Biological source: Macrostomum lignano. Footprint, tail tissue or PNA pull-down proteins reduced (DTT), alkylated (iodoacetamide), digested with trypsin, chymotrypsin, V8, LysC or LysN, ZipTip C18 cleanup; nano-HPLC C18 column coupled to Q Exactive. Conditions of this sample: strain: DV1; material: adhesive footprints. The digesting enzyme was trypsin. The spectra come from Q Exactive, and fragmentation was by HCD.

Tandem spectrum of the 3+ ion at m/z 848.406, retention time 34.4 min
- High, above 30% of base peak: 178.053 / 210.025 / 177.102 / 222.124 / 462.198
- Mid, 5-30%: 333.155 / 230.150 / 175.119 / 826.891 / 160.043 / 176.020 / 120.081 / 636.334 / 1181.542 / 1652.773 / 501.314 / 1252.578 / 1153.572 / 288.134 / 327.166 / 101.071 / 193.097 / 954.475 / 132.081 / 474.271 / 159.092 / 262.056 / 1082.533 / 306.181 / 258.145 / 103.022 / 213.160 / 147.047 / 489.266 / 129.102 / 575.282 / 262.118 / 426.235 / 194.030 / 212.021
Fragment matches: imm. Q (101.071), imm. F (120.081), imm. W (159.092), y(1)+ (175.119), a(1)+ (177.102), b(2)+ (333.155), b(3)+ (462.198), y(4)+ (501.314), b(4)+ (575.282), y(14)++ (826.891), y(8)+ (954.475), y(9)+ (1082.533), y(10)+ (1153.572), y(14)+ (1652.773)
Ranked matches:
  [Carbamidomethyl]-FQEIQSTPESWAQNSHDNIVR | 0.35